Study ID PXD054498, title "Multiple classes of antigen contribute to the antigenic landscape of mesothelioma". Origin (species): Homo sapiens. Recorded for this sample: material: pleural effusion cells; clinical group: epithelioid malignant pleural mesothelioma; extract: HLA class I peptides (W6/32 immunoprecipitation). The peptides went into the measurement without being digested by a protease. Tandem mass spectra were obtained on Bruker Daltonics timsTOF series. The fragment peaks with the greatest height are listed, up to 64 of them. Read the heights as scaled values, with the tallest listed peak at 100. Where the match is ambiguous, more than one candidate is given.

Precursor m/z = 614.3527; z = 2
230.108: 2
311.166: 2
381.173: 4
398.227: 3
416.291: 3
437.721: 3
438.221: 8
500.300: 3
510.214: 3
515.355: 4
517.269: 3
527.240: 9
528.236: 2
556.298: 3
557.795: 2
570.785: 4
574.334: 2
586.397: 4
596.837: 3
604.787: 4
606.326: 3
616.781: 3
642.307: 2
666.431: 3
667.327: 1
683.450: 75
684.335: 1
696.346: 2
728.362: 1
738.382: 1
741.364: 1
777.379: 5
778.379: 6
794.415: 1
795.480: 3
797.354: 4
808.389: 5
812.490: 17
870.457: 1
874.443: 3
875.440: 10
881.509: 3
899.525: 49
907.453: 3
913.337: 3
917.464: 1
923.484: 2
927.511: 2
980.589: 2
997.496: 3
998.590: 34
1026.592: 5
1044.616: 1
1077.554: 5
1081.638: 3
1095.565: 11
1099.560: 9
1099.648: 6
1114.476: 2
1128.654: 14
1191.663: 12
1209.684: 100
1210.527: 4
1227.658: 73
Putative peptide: QTVSEPAVIKR (confident)
Formula: C53H94N16O17; Precursor error: -6.1 ppm; Bond coverage: 8 of 10; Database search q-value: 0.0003; From protein: HBS1-like protein (HBS1L, Q9Y450); Species: Homo sapiens; Neutral mass: 1226.691 Da; Residues the ladder does not order: I9-R11
Fragment ions: b2 at 230.108, b3-H2O at 311.166, y7-NH3++ at 398.227, y3 at 416.291, y4 at 515.355, b5-H2O at 527.240, b5-NH3 at 528.236, y5 at 586.397, b6 at 642.307, y6-NH3 at 666.431, y6 at 683.450, b8-H2O at 794.415, y7-NH3 at 795.480, y7 at 812.490, y8-H2O at 881.509, y8 at 899.525, b9-H2O at 907.453, y9-H2O at 980.589, y9 at 998.590, y10-H2O at 1081.638, y10 at 1099.648